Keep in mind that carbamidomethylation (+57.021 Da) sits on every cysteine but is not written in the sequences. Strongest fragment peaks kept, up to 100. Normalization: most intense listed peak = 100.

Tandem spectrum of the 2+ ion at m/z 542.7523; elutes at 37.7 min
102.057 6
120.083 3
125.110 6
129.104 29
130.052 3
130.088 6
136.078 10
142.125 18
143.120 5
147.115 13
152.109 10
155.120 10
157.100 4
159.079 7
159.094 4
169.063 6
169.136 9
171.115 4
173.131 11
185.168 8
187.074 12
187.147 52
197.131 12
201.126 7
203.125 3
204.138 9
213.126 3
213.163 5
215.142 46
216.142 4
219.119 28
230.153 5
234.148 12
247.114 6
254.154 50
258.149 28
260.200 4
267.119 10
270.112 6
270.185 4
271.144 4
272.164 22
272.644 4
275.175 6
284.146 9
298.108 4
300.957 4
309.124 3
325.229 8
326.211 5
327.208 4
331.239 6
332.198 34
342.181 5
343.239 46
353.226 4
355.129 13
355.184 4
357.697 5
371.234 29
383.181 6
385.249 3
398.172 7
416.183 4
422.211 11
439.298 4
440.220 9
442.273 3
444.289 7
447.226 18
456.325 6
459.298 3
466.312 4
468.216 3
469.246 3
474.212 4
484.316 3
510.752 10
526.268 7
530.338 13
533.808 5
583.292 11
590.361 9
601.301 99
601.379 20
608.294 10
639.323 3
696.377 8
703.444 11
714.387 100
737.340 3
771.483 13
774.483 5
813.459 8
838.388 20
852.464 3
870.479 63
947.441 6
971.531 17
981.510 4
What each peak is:
y1 +K	147.115
y2 +S	234.148
y4 +GM	422.211
y5 +W	608.294
y6 +E	737.340
y7 +T	838.388
b2 +M[Oxidation]V	247.114
y1-H2O	129.104
y1-NH3	130.088
a2	219.119
p-CH4SO^2	510.752
imm. E	102.057
imm. W	159.094
Call: M[Oxidation]VTEWGMSK 90%
PTMs: oxidation on M1; Elemental formula: C46H73N11O15S2; Monoisotopic mass: 1083.4729 Da; Explained intensity: 13%; Bond coverage: 6 of 8; Protein: ATP-dependent zinc metalloprotease FtsH (ftsH, A0A1D2KGM4); Neutral mass: 1083.490 Da; Residues the ladder does not order: M1-V2, G6-M7

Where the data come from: Recorded for this sample: material: bacterial cells; medium: meat simulation medium; time: exponential growth phase. Peptides were generated by digestion with trypsin. Run on Q Exactive HF-X, fragmented with HCD.